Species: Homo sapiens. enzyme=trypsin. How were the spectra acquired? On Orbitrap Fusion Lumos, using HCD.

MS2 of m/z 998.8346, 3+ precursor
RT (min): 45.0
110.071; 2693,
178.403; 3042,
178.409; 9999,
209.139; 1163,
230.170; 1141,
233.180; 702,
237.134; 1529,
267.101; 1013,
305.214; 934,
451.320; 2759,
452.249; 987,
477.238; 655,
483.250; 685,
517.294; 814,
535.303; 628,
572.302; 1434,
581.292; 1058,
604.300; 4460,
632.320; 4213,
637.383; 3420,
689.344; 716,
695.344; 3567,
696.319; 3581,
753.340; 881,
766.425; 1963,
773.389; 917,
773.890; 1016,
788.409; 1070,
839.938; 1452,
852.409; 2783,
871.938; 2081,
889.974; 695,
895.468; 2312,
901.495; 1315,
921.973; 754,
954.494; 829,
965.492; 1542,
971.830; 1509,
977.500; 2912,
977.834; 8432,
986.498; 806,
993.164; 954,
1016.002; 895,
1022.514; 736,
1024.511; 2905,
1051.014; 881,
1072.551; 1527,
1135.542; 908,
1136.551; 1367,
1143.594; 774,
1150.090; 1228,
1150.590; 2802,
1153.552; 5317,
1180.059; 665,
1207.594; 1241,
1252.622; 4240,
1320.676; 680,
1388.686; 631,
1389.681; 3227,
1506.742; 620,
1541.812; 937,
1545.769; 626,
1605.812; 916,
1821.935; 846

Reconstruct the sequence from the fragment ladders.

The neutral mass of the precursor (m/z 998.8346, 3+) is 2993.482 Da.

For the y series, read from the C-terminus and start from water plus a proton (19.018):
y1 451.320: +432.302 = K(+304.21)
y ion 637.383: +186.063 = a gap that may be W, or A + D, or E + G (this step gives no order)
y ion 766.425: +129.042 = E
y ion 895.468: +129.043 = E
y ion 1024.511: +129.043 = E
y ion 1153.552: +129.041 = E
y ion 1252.622: +99.070 = V
y ion 1389.681: +137.059 = H
y ion 1545.769: +156.088 = a gap that may be R, or G + V (this step gives no order)
From the last y ion to the intact peptide (MH+): 1448.72 = an unassigned stretch

Take a proton (1.007) as the start and read the b series from the N-terminus:
b1 452.249: +451.242 = M(+15.99) with the terminal +304.21
b2 581.292: +129.043 = E
b3 696.319: +115.027 = tentatively D
b4 753.340: +57.021 = G
b5 852.409: +99.069 = V
b6 965.492: +113.083 = L/I
b7 1022.514: +57.022 = G
b8 1136.551: +114.037 = N
b9 1207.594: +71.043 = A
b10 1320.676: +113.082 = L/I
b ion 1506.742: +186.066 = a gap that may be W, or A + D, or E + G (this step gives no order)
b ion 1605.812: +99.070 = V

Joining the ladders at b 1320.676 and y 1545.769: 129.05 = E
Joining the ladders at b 1506.742 and y 1545.769: 57.01 = G

Result: (tmtpro)-M(ox)E[gap 115.027]GVLGNALEGVHVEEEE[gap 186.063]K(tmtpro), incomplete where a mass is shown. L is written for L/I.

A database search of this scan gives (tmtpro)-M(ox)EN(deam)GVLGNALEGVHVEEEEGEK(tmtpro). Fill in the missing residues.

N(deam) accounts for the 115.027 gap (calc. 115.027).
GE accounts for the 186.063 gap (calc. 186.064).
Whole peptide: calculated 2993.478 Da, measured 2993.482.

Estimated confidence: 99%
Fragment assignments: 110.07 immonium H; 209.14 internal VH-CO; 237.13 internal VH; 305.21 intact tag; 451.32 y(1); 452.25 b(1); 517.29 b(2)-CH4SO; 581.29 b(2); 632.32 b(3)-CH4SO; 637.38 y(3); 689.34 b(4)-CH4SO; 695.34 y(9)++; 696.32 b(3); 753.34 b(4); 766.43 y(4); 773.39 y(11)++; 773.89 y(11)++ 13C; 788.41 b(5)-CH4SO; 852.41 b(5); 871.94 b(14)++; 895.47 y(5); 901.50 b(6)-CH4SO; 965.49 b(6); 977.50 parent-CH4SO+++; 977.83 parent-CH4SO+++ 13C; 993.16 parent-NH3+++; 1022.51 b(7); 1024.51 y(6); 1135.54 y(7)-H2O; 1136.55 b(8); 1143.59 b(9)-CH4SO; 1150.09 y(19)++; 1150.59 y(19)++ 13C; 1153.55 y(7); 1207.59 b(9); 1252.62 y(8); 1320.68 b(10); 1389.68 y(9); 1506.74 b(12); 1541.81 b(13)-CH4SO; 1545.77 y(11); 1605.81 b(13)